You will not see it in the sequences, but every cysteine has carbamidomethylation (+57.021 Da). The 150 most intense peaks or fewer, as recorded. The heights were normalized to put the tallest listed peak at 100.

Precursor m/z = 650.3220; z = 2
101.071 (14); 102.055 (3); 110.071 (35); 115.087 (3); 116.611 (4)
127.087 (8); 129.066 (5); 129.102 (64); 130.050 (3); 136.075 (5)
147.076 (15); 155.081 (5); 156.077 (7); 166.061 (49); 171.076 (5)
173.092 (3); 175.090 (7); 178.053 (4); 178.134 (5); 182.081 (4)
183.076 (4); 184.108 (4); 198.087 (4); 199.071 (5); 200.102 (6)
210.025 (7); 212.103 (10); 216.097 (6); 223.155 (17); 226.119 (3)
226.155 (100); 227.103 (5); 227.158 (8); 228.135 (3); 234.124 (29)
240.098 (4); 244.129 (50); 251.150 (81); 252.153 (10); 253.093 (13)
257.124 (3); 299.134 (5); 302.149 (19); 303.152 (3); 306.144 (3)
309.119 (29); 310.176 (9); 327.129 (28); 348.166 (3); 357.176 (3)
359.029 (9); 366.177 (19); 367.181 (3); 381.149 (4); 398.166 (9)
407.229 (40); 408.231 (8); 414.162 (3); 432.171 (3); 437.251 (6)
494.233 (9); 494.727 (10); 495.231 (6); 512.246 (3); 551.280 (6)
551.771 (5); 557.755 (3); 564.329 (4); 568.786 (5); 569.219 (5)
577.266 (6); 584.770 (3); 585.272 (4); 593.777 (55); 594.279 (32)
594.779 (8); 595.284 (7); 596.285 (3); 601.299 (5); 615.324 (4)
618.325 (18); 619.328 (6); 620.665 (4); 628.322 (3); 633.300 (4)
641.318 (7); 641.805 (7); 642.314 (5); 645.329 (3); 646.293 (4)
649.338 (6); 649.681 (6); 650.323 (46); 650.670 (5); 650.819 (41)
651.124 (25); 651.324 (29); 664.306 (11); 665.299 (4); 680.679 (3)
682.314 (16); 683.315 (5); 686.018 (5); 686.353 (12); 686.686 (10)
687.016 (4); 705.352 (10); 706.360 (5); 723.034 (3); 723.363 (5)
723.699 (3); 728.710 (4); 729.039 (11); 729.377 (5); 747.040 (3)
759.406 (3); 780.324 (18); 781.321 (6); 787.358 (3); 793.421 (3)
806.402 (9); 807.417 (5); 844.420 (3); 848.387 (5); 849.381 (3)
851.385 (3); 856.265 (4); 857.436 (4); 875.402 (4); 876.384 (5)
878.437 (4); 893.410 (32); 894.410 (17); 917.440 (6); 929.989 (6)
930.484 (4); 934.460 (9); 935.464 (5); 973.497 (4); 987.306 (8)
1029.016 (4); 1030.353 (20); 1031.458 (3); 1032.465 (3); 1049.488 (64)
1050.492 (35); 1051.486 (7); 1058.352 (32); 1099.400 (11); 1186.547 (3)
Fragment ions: [(182.081, "y(1) +Y"), (310.176, "y(2) +K"), (407.229, "y(3) +P"), (618.325, "y(5) +PN"), (705.352, "y(6) +S"), (806.402, "y(7) +T"), (934.460, "y(8) +Q"), (1049.488, "y(9) +D"), (1186.547, "y(10) +H"), (593.777, "y(10)++"), (251.150, "b(2) +IH"), (366.177, "b(3) +D"), (494.233, "b(4) +Q"), (682.314, "b(6) +TS"), (893.410, "b(8) +PN"), (601.299, "y(5)-NH3"), (917.440, "y(8)-NH3"), (584.770, "y(10)-H2O++"), (348.166, "b(3)-H2O"), (577.266, "b(5)-H2O"), (664.306, "b(6)-H2O"), (875.402, "b(8)-H2O"), (876.384, "b(8)-NH3"), (223.155, "a(2)"), (641.318, "parent-H2O++"), (641.805, "parent-NH3++"), (650.323, "parent++"), (299.134, "internal-SPN"), (381.149, "internal-HDQ"), (432.171, "internal-DQTS"), (437.251, "internal-PNPK"), (101.071, "immonium Q"), (110.071, "immonium H"), (136.075, "immonium Y"), (252.153, "b(2) 13C"), (367.181, "b(3) 13C"), (408.231, "y(3) 13C"), (585.272, "y(10)-H2O++ 13C"), (594.279, "y(10)++ 13C"), (594.779, "y(10)++ 13C2"), (595.284, "y(10)++ 13C3"), (619.328, "y(5) 13C"), (683.315, "b(6) 13C"), (706.360, "y(6) 13C"), (894.410, "b(8) 13C"), (935.464, "y(8) 13C"), (1050.492, "y(9) 13C"), (1051.486, "y(9) 13C2")]
Candidates:
1. IHDQTSPNPKY 99%
PTMs: none
Elemental formula: C57H86N16O19
Monoisotopic mass: 1298.6255 Da
Mass error: +3.0 ppm
Cleavages seen: 9 of 10
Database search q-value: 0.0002
Protein match: Tricarboxylate transport protein, mitochondrial (SLC25A1, P53007)

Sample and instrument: Taxonomy: Homo sapiens. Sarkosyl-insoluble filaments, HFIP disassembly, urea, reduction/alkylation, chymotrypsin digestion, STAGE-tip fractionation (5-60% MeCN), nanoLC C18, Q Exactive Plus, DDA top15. Recorded for this sample: material: prefrontal cortex, sarkosyl-insoluble filament extract; clinical group: FTLD-TDP type C; extract: sarkosyl-insoluble, chymotrypsin digest; fraction: 1. Enzyme used for proteolysis: chymotrypsin. Acquisition: HCD on Q Exactive Plus.